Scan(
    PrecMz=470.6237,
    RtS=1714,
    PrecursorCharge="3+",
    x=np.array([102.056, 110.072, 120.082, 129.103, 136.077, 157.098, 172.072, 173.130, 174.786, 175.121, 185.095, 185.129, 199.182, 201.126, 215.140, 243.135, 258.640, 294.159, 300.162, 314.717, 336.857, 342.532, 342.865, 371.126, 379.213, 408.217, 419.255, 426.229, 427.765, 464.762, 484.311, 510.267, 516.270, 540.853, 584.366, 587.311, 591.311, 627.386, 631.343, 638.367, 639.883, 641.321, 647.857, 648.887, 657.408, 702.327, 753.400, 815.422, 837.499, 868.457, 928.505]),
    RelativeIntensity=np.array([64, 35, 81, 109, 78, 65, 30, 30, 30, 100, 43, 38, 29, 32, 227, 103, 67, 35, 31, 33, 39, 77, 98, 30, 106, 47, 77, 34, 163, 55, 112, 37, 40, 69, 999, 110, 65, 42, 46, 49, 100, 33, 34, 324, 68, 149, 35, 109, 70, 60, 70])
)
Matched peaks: imm E = 102.056 | y1 = 175.121 | int. LA = 185.129 | a2 = 215.140 | b2 = 243.135 | y5(2+) = 314.717 | y7-NH3(2+) = 419.255 | y7(2+) = 427.765 | y8(2+) = 484.311 | y9(2+) = 540.853 | y10(2+) = 584.366 | y11-H2O(2+) = 639.883 | y11(2+) = 648.887 | y7-NH3 = 837.499
Shortlist:
#1 LESILPERLLAR (near certain)
Chemical formula: C63H112N18O18
Error: +6.4 ppm
Intensity explained: 54%
Backbone bonds with an ion: 7 of 11
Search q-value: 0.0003
Protein: GTP cyclohydrolase 1 type 2 homolog (DEACI_4038, A0A8S0Y4T4)
Protein positions: 209-220
Observed mass: 1408.849 Da

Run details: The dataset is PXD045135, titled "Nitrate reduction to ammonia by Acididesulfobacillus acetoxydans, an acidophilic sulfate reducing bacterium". Taxon: Acididesulfobacillus acetoxydans. Sample conditions: strain: DSM 29876; material: cells; medium: anoxic basal medium with glycerol and yeast extract; time: mid-exponential phase; treatment: sulfate as electron acceptor (20 mM sulfate). Protein cleavage by trypsin. Spectra were recorded on Orbitrap Exploris 480 using HCD fragmentation.